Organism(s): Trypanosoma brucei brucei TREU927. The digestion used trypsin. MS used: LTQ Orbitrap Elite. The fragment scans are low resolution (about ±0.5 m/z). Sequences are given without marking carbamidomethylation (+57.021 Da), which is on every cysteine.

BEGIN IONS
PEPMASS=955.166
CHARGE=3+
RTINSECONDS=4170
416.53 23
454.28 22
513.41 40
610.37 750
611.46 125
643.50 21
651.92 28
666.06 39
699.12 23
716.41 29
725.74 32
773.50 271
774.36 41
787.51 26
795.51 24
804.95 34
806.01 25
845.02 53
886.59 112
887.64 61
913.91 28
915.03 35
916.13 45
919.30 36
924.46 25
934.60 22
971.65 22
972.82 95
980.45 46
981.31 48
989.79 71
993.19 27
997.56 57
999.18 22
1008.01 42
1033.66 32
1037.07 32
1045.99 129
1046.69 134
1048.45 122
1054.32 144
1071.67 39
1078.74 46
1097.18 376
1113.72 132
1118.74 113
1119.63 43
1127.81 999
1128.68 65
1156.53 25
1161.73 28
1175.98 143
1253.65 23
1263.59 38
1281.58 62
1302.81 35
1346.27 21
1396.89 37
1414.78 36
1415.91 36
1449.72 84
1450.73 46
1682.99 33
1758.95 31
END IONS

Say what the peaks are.
513.41 = y4 | 610.37 = y5 | 611.46 = y5 13C | 651.92 = b11(2+) | 773.50 = y6 | 845.02 = b15(2+) | 886.59 = y7 | 916.13 = y17(2+) | 989.79 = b18(2+) | 1033.66 = b8 | 1045.99 = b19(2+) | 1118.74 = y9 | 1119.63 = y9 13C | 1127.81 = b20(2+) | 1175.98 = b21(2+) or y10 | 1302.81 = b11 | 1414.78 = y13 | 1415.91 = y13 13C | 1449.72 = b12 | 1450.73 = b12 13C

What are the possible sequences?
VYDREELQGVLFPAAGTMLYPPLQR, probability 99%

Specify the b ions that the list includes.
b8, b11, b12, b15, b18, b19 and b20.

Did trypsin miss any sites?
1: after R4.

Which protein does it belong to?
Uncharacterized protein (Tb08.4A8.150, Q57UZ6), residues 147 to 171.